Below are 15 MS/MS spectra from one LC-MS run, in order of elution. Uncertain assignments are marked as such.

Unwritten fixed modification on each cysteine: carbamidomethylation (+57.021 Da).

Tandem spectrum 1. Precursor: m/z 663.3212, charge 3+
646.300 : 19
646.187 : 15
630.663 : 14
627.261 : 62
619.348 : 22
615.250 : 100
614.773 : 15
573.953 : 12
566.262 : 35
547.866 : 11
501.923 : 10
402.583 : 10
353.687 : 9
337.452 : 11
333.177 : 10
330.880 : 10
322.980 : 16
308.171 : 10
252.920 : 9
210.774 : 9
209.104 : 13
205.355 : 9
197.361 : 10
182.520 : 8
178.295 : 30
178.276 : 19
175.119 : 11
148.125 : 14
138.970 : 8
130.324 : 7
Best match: unknown

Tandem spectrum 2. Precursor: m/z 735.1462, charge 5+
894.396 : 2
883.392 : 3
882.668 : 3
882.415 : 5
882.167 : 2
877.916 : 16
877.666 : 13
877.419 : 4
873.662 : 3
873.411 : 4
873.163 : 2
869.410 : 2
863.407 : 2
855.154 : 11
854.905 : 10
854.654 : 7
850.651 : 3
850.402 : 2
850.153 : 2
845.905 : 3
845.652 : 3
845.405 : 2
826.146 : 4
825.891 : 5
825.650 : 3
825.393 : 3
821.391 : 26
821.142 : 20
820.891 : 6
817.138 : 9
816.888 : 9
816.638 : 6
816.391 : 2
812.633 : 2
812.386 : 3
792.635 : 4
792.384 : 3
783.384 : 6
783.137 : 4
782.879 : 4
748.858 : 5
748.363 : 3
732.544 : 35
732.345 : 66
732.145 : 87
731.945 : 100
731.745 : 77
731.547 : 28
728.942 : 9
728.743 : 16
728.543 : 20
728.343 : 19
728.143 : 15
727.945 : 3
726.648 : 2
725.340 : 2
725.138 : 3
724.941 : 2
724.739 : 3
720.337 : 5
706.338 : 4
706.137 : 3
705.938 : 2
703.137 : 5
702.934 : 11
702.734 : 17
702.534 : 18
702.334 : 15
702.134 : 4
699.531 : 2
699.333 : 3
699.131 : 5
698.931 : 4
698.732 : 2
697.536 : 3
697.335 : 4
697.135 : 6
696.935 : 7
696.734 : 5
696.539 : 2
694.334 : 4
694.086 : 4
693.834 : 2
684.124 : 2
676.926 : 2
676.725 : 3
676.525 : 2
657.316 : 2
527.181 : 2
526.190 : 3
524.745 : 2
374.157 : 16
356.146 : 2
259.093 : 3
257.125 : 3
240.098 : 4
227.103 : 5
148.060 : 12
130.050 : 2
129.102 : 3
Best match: unknown

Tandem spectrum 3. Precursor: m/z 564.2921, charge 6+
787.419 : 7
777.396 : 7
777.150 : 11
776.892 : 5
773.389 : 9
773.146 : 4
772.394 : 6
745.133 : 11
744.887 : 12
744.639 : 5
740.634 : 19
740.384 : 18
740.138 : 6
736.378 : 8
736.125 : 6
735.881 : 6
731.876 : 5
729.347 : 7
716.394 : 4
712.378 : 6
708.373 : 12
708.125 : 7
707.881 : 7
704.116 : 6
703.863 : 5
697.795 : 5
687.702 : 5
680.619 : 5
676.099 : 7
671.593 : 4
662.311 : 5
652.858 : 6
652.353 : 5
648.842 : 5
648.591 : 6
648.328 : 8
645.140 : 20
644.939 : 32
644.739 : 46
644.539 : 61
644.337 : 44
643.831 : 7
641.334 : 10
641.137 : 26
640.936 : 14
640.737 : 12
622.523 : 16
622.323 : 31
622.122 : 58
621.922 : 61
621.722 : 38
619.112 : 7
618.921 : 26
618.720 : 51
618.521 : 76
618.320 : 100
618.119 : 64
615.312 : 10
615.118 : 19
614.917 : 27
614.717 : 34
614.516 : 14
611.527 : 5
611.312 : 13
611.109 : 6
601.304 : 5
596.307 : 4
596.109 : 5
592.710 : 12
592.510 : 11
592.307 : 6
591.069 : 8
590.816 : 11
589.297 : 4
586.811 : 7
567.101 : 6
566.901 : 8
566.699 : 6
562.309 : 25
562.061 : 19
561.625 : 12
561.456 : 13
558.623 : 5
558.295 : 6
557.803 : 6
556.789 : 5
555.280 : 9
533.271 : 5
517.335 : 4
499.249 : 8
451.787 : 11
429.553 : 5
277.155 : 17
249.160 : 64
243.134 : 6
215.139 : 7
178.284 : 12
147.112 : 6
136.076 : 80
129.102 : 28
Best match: unassigned

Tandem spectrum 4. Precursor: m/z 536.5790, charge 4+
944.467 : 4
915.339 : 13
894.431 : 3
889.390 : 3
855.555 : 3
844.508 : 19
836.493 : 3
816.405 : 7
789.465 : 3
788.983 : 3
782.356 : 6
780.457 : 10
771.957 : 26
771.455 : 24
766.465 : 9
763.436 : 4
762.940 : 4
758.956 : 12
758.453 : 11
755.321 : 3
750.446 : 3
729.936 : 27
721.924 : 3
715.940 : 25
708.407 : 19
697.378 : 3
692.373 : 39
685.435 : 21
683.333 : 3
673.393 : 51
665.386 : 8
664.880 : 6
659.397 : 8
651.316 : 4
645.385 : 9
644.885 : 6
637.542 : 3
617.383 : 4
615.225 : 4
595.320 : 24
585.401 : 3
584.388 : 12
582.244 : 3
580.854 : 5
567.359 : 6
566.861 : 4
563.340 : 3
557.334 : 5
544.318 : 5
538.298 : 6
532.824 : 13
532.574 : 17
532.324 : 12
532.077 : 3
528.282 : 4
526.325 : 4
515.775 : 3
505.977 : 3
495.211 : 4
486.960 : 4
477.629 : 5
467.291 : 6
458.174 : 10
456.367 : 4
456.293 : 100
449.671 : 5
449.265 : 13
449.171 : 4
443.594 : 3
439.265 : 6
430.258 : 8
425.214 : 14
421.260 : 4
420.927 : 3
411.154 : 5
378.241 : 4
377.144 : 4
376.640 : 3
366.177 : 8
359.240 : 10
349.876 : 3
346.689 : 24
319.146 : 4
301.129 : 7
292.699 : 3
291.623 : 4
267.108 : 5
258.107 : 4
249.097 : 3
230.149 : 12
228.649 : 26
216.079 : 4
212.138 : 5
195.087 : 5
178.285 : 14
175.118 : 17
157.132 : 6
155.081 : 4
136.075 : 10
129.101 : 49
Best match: no confident match
Some peaks fit a peptide that may have been co-isolated: YHGHSMSDPGISYR (3+), giving y1 175.118, b2 301.129, y3 425.214, b4 495.211, y4 538.298, b5 582.244, y5 595.320, y6 692.373, y8 894.431, b8 915.339

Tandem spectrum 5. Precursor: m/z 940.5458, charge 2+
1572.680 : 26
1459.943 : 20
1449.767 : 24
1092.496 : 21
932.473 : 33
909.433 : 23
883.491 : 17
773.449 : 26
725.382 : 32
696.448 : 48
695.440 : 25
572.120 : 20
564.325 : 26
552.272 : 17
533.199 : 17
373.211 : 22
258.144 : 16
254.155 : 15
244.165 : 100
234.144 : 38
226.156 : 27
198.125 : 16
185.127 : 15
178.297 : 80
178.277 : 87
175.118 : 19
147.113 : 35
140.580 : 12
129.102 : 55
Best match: unidentified

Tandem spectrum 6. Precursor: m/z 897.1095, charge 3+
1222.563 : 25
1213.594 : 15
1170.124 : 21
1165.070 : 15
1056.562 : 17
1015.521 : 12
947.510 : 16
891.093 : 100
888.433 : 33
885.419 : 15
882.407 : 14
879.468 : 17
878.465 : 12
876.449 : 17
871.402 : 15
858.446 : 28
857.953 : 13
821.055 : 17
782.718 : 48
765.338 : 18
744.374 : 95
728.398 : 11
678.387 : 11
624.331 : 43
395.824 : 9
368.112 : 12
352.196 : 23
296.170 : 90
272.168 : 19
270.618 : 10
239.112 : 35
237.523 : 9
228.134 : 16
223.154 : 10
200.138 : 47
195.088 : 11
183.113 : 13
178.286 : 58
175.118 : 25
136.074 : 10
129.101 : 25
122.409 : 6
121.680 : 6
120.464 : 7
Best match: unidentified

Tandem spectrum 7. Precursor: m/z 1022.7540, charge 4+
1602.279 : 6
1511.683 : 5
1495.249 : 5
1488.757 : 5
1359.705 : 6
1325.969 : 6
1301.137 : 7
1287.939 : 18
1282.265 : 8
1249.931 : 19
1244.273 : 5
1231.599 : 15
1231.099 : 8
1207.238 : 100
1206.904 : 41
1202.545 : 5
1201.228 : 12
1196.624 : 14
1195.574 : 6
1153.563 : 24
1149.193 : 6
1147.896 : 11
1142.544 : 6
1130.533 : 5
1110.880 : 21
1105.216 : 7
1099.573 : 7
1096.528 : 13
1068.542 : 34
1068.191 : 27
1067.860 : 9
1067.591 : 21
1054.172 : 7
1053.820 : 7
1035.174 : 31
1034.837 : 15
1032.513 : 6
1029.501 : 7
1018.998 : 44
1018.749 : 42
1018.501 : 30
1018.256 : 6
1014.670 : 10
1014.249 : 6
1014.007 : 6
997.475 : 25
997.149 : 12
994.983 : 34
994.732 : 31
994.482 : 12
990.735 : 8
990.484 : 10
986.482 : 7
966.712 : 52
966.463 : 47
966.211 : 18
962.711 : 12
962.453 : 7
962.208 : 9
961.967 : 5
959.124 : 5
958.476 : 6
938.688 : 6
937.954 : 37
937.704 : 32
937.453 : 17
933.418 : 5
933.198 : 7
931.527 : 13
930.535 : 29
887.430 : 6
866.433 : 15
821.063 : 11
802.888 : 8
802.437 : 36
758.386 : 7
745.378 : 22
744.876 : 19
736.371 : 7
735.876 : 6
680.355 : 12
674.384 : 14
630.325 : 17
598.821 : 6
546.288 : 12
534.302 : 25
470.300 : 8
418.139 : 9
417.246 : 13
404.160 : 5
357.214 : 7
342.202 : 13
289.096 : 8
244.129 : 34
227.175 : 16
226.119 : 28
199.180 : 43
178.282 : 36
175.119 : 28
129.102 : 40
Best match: unknown

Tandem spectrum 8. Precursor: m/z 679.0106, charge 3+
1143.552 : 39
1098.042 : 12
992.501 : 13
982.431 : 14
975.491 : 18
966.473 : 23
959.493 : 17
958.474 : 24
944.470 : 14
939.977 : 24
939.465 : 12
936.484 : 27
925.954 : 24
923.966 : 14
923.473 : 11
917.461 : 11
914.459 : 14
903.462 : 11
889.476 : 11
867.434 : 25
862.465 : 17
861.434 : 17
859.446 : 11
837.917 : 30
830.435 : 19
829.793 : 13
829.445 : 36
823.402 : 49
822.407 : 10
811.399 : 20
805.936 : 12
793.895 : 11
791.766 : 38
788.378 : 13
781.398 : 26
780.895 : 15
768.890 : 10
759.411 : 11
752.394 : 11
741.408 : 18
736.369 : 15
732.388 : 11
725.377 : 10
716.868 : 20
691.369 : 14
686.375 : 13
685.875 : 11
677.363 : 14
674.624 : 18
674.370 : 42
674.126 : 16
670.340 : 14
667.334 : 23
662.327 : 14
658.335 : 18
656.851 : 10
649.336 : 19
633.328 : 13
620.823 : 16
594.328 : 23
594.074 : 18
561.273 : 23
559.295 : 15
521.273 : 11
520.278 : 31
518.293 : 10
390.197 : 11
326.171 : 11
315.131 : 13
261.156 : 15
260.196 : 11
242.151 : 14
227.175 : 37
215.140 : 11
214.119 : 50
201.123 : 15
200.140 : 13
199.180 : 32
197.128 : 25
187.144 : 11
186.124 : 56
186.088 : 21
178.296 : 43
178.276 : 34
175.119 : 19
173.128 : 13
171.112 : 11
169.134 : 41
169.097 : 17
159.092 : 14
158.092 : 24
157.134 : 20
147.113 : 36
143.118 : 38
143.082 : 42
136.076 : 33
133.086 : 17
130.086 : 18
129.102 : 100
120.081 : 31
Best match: TSIFWNDVKDPVSIEER
Certainty: 85%
Alternatives: something unlisted (prob. 15%)
Calculated monoisotopic mass: 2034.0058 Da; Precursor error: +2.0 ppm; Intensity explained: 12%; Cleavages seen: 8 of 16
What each peak is:
* 829.445 = y7
* 120.081 = immonium F
* 867.434 = y14²⁺
* 958.474 = y16-H2O²⁺
* 158.092 = y1-NH3
* 175.119 = y1
* 736.369 = b13-H2O²⁺
* 944.470 = y8
* 159.092 = immonium W
* 923.966 = y15²⁺
* 633.328 = y5
* 732.388 = y6
* 793.895 = y13²⁺

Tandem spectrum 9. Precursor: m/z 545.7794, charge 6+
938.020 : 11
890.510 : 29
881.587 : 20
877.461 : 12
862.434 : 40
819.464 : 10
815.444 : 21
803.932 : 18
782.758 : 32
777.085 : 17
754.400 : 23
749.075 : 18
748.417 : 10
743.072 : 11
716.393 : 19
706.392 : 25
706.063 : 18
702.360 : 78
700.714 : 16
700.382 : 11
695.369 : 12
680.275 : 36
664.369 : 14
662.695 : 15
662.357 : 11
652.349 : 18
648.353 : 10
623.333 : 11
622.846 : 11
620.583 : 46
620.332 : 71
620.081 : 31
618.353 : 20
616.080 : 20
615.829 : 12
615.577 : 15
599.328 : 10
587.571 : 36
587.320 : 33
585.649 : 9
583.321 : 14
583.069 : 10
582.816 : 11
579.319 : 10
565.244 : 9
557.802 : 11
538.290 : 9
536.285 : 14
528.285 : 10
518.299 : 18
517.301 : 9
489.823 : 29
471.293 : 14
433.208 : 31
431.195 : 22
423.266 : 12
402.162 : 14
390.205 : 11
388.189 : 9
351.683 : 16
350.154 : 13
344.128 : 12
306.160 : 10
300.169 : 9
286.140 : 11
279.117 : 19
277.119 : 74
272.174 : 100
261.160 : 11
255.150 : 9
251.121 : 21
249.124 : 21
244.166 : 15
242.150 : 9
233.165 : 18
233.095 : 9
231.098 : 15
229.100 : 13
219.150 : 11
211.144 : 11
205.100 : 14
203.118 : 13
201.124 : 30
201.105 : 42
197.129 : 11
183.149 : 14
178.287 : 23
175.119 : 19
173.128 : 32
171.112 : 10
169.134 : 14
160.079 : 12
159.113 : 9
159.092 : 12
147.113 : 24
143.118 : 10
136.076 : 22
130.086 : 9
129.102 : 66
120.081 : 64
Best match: unknown

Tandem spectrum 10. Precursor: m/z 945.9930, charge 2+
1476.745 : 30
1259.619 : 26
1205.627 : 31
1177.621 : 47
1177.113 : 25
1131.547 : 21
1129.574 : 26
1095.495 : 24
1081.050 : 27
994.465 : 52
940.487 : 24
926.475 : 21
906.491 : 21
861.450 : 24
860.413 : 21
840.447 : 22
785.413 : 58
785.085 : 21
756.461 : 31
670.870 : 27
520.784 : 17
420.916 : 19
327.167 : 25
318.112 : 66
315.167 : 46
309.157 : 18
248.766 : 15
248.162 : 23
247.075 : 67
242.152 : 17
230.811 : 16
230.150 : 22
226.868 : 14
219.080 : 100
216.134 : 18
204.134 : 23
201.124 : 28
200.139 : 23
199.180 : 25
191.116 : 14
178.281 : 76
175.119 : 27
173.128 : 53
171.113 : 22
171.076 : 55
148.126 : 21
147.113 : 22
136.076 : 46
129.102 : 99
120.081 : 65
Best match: no reliable match

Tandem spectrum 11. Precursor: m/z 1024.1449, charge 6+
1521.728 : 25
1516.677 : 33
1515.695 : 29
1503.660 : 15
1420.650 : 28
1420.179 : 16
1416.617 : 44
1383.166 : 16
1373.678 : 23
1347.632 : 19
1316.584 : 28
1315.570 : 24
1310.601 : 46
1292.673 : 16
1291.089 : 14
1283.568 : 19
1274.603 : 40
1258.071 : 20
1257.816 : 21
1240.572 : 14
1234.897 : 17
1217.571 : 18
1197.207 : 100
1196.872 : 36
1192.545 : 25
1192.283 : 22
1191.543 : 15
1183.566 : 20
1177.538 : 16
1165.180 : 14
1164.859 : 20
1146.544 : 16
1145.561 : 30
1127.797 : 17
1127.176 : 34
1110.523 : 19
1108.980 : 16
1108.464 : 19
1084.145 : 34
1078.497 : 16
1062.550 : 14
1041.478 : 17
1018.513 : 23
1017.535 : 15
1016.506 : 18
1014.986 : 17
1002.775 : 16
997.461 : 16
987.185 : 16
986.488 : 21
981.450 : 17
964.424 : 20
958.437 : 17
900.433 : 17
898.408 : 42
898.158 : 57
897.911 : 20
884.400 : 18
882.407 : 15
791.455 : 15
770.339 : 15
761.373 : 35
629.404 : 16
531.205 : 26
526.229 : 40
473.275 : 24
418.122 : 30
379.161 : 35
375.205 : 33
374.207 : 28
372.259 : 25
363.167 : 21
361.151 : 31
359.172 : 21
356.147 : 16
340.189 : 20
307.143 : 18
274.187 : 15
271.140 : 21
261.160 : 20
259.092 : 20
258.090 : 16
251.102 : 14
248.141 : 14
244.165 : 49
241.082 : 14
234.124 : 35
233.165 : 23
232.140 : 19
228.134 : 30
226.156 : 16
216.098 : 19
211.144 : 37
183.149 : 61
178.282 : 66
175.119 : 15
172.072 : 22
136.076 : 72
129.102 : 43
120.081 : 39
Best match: no confident match

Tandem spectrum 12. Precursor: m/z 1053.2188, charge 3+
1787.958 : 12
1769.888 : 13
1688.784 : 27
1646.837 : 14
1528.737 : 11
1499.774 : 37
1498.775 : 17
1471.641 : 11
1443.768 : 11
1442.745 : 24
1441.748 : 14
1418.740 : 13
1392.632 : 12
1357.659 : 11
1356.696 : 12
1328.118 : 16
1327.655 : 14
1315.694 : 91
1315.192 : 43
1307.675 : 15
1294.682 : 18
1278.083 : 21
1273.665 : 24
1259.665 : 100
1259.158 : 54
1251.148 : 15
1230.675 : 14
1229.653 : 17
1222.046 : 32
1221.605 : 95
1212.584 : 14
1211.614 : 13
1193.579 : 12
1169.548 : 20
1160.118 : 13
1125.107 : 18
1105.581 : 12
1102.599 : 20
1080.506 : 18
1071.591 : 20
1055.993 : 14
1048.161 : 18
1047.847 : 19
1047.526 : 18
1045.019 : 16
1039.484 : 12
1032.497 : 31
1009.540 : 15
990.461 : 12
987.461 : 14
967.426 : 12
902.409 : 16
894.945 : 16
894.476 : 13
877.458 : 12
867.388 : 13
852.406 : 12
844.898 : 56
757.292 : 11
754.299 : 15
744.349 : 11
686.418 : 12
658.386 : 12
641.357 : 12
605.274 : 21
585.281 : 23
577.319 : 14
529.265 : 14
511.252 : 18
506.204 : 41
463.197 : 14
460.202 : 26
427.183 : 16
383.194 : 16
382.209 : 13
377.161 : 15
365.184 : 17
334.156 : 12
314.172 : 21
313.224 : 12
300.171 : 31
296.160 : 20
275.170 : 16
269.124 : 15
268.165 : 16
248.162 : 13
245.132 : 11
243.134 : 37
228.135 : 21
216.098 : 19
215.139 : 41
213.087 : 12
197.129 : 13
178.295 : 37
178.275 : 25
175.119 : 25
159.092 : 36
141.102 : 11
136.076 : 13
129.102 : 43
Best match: unassigned

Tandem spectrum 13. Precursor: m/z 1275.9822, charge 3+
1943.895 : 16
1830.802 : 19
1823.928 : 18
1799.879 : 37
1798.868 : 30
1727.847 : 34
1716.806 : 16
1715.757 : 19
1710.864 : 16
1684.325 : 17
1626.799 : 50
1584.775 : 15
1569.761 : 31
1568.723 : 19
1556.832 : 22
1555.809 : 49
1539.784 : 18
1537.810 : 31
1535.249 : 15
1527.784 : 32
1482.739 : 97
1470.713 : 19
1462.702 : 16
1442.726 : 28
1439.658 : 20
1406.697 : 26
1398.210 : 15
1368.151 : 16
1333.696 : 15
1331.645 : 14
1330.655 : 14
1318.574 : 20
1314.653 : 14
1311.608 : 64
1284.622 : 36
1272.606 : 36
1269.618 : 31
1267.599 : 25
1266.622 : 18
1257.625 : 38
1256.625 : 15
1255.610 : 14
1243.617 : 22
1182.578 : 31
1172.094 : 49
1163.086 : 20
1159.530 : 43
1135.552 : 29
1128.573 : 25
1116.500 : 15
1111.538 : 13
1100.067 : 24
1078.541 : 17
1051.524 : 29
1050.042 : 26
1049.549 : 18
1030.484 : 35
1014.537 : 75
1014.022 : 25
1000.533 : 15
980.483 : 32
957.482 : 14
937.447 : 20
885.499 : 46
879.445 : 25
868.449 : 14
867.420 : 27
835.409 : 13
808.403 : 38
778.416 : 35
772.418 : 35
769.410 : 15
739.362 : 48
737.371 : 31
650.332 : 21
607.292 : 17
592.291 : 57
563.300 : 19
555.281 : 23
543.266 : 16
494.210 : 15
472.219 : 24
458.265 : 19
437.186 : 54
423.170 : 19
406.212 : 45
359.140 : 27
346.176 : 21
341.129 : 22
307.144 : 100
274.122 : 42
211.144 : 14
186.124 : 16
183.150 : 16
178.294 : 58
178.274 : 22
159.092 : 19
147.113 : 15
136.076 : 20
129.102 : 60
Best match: KSELNSLLEGGEGKLPTCIATGSPIIEYQFWVCK selected as M+1
Certainty: 90%
Alternatives: n/a
Calculated monoisotopic mass: 3823.9165 Da; Intensity explained: 60%; Cleavages seen: 24 of 33
What each peak is:
* 307.144 = y2
* 1482.739 = y11
* 1014.537 = b9
* 129.102 = y1-H2O
* 592.291 = y4
* 1626.799 = y13
* 1172.094 = b23²⁺
* 1555.809 = b15
* 739.362 = y5
* 885.499 = b8
* 406.212 = y3
* 1159.530 = y8
* 1257.625 = b12
* 1799.879 = y15 iso1
* 1272.606 = y9
* 778.416 = b15²⁺
* 772.418 = b7
* 1030.484 = y7
* 1727.847 = y14
* 1537.810 = b15-H2O
* 1269.618 = parent-H2O³⁺
* 1569.761 = y12
* 1798.868 = y15
* 1135.552 = y19²⁺
* 1442.726 = b14
* 359.140 = int PTC
* 867.420 = y6
* 1050.042 = b20²⁺ iso1
* 1128.573 = b11
* 1014.022 = b19²⁺
* 1100.067 = b21²⁺
* 472.219 = int LPTC
* 555.281 = b5-NH3
* 341.129 = int PTC-H2O
* 1163.086 = b23-H2O²⁺
* 136.076 = immonium Y
* 458.265 = b4
* 159.092 = immonium W
* 1470.713 = y26²⁺
* 1049.549 = b20²⁺
* 1684.325 = y30²⁺
* 186.124 = int GK
* 183.150 = int LP-CO
* 1333.696 = b26²⁺
* 147.113 = y1
* 1535.249 = b29-NH3²⁺
* 1398.210 = b27²⁺
* 769.410 = b15-H2O²⁺
* 1314.653 = b13
* 868.449 = b17-H2O²⁺
* 957.482 = b18²⁺
* 211.144 = int LP
Likely co-fragmented peptide: LCYVALDFEQEMATAASSSSLEK (2+), giving b2 274.122, b3 437.186, y5 563.300, b5 607.292, y6 650.332, y7 737.371, y8 808.403, y9 879.445, y10 980.483, y11 1051.524, y13 1311.608, y14 1439.658, y17 1830.802, y18 1943.895

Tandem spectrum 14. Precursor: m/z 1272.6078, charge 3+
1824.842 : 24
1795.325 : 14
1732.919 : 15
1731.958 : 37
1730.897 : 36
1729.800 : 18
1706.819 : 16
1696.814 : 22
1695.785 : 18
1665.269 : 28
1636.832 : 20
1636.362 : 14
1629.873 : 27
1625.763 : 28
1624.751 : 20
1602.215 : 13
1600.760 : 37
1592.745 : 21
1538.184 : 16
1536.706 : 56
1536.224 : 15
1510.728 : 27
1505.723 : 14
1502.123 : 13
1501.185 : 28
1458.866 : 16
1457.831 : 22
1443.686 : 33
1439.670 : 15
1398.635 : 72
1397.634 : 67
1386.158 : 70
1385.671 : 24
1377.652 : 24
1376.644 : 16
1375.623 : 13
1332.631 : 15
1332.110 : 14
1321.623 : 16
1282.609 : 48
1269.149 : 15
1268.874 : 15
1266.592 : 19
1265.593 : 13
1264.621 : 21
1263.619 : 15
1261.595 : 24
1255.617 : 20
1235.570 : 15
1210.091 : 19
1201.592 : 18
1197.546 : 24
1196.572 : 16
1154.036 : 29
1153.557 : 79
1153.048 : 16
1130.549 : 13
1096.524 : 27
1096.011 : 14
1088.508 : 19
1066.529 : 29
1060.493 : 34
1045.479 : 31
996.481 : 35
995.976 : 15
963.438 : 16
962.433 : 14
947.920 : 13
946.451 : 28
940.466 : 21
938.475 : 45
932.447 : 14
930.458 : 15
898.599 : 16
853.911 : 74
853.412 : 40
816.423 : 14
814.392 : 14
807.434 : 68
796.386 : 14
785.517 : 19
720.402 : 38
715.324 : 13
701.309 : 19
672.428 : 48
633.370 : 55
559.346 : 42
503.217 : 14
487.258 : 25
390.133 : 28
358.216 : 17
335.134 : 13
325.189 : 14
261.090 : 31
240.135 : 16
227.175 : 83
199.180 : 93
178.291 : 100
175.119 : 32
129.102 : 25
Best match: unassigned
Some peaks fit a peptide that may have been co-isolated: LIMEEKADDERIFDWVEANLDESQMSSPTFLR (3+), giving y1 175.119, b2 227.175, b3 358.216, b4 487.258, y5 633.370, y6 720.402, y7 807.434, b8 930.458, y8 938.475, y9 1066.529, y11 1282.609, y12 1397.634, y13 1510.728, y16 1824.842

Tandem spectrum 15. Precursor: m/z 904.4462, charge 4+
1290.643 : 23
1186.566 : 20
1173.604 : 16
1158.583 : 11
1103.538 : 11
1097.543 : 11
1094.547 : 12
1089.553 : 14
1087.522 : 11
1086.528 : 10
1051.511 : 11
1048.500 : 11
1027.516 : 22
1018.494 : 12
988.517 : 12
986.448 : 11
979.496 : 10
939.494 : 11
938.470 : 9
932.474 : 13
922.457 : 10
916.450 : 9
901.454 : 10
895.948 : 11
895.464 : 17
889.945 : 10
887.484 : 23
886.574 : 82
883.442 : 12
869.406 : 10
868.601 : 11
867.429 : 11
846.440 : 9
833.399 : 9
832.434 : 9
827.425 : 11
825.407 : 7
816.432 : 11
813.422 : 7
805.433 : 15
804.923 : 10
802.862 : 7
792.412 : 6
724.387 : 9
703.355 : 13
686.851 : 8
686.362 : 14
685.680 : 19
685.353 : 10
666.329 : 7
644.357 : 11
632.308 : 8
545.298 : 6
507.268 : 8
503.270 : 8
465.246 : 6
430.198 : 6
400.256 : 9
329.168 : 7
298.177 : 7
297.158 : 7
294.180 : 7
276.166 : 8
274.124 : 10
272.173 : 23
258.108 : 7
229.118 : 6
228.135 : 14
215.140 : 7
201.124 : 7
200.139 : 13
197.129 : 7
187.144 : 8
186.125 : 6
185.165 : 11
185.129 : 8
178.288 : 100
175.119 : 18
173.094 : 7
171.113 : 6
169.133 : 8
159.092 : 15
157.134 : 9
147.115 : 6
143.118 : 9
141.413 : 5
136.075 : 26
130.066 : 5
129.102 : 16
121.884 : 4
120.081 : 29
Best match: no confident match

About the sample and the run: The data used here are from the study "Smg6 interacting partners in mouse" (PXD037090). This one is from Mus musculus. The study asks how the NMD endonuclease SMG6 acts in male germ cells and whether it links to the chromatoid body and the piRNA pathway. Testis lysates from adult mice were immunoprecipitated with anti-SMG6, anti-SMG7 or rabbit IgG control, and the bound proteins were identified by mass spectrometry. Adult mouse testis lysate in nondenaturing buffer; IP with anti-SMG6, anti-SMG7 or rabbit IgG on Dynabeads Protein G; washed; nanoLC (C18, 30 min gradient) Orbitrap MS with HCD data-dependent acquisition. Sample conditions: material: chromatoid body from testis; genotype: control (Smg6 floxed, Ngn3-Cre negative); extract: DDX4 immunoprecipitation (chromatoid body isolation). The peptides result from digestion with trypsin. Precursors were fragmented using HCD; instrument: LTQ Orbitrap Elite.